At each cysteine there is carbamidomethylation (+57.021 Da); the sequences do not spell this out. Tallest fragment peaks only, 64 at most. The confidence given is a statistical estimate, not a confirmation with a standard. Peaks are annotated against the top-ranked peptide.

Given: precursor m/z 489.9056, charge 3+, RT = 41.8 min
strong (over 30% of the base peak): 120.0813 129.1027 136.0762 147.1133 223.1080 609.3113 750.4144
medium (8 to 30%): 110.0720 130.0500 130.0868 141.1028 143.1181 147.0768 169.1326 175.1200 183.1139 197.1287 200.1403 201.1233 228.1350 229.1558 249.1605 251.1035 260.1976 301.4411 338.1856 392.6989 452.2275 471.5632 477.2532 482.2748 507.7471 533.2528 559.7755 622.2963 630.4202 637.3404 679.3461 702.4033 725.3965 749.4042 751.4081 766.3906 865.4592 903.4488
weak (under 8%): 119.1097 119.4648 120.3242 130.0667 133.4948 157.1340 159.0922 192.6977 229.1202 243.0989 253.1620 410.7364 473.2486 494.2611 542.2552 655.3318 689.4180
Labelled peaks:
110.07: Imm-H
136.08: Imm-Y
159.09: Imm-W
175.12: y1
223.11: a2
251.10: b2
338.19: y2
452.23: y6(2+)
507.75: y7-17(2+)
559.78: y8(2+)
609.31: y9(2+)
637.34: y4
766.39: y5
903.45: y6
Leading candidate: SYVSQHEWLYR
Chance of being right: 99%
PTMs: none
Precursor error: +0.5 ppm
Matched intensity: 38%
Bonds covered: 7 of 10
Precursor neutral mass: 1466.695 Da
Stretches of unproven order: S1-Y2, S4-Q5, W8-L9

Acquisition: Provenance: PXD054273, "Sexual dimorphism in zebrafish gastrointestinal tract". The sample comes from Danio rerio. Label-free proteomics of the zebrafish gastrointestinal tract to identify proteins underlying sexual dimorphism in digestion, absorption and drug metabolism. Sample conditions: material: gastrointestinal tract. The sample was digested using trypsin. Measured on Q Exactive HF (HCD).